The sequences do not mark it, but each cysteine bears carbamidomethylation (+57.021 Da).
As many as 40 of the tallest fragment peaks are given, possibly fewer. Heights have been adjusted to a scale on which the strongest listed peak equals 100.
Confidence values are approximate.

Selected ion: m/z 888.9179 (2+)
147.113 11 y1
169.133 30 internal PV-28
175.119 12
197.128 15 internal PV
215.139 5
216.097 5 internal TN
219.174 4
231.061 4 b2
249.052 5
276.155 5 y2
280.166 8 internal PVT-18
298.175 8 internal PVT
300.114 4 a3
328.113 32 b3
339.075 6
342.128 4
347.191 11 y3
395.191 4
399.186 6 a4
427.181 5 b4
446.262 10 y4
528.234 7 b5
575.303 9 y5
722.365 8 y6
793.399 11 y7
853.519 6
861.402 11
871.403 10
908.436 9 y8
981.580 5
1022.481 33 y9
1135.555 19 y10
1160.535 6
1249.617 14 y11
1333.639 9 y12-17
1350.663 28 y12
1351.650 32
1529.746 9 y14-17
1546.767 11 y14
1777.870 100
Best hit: DDPVTNLNN[Deamidated]AFEVAEK
Match probability: 95%
Also possible: none close
Modifications: deamidation on N9
Elemental formula: C76H117N19O30
Calculated monoisotopic mass: 1775.8214 Da
Bonds covered: 14 of 15
Taxon: Homo sapiens
Measured neutral mass: 1775.821 Da
Stretches of unproven order: none

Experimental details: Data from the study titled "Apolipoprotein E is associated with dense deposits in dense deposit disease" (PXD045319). Sample: Homo sapiens. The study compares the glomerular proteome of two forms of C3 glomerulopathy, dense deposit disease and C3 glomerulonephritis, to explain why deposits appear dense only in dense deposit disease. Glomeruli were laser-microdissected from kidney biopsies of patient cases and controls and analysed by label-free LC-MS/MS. Experimental condition: material: laser-microdissected glomeruli (FFPE kidney biopsy); clinical group: C3 glomerulonephritis. Enzymatic digestion was performed using trypsin.